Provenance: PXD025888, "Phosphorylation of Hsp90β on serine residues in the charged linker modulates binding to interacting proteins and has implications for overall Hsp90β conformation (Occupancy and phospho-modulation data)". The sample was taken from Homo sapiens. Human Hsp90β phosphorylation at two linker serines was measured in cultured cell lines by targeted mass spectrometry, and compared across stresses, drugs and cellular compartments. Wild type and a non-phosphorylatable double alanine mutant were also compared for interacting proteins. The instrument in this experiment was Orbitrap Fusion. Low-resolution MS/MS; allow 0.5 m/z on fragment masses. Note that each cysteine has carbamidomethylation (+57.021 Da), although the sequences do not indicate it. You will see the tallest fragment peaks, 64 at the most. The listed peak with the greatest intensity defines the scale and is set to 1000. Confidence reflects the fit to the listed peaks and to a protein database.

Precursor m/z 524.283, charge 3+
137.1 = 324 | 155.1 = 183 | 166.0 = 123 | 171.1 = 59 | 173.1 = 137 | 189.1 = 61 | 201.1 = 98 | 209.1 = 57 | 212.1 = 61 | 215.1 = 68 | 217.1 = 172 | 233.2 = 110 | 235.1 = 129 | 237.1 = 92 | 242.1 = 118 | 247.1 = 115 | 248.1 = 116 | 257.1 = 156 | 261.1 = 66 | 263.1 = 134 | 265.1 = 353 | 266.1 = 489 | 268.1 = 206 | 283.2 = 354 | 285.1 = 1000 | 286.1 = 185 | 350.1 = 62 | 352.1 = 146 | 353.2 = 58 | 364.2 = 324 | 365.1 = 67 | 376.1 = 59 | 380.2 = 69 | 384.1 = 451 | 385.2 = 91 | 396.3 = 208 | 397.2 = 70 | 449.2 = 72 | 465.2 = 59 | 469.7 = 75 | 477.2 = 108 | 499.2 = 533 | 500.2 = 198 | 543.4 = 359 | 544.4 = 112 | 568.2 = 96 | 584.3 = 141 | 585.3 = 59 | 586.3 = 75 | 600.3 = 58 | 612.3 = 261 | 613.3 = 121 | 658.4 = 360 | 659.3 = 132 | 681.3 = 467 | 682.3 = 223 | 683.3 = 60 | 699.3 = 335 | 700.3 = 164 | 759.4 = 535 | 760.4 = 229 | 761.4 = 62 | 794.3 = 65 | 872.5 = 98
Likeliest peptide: FHVDISLTDFIQK(+8), probability 0.99
Chemical formula: C67[13C]6H111N15[15N]2O21; Share of listed intensity explained: 66%; Bond coverage: 11 of 12
Marked peaks: 155.1: y1; 283.2: y2; 396.3: y3; 543.4: y4; 658.4: y5; 759.4: y6; 380.2: y6^2+; 872.5: y7; 285.1: b2; 384.1: b3; 499.2: b4; 612.3: b5; 699.3: b6; 350.1: b6^2+; 137.1: y1-H2O; 265.1: y2-H2O; 681.3: b6-H2O; 794.3: b7-H2O; 257.1: a2; 584.3: a5; 385.2: b3 isotope; 397.2: y3 isotope; 500.2: b4 isotope; 544.4: y4 isotope; 613.3: b5 isotope; 659.3: y5 isotope; 682.3: b6-H2O isotope; 700.3: b6 isotope; 760.4: y6 isotope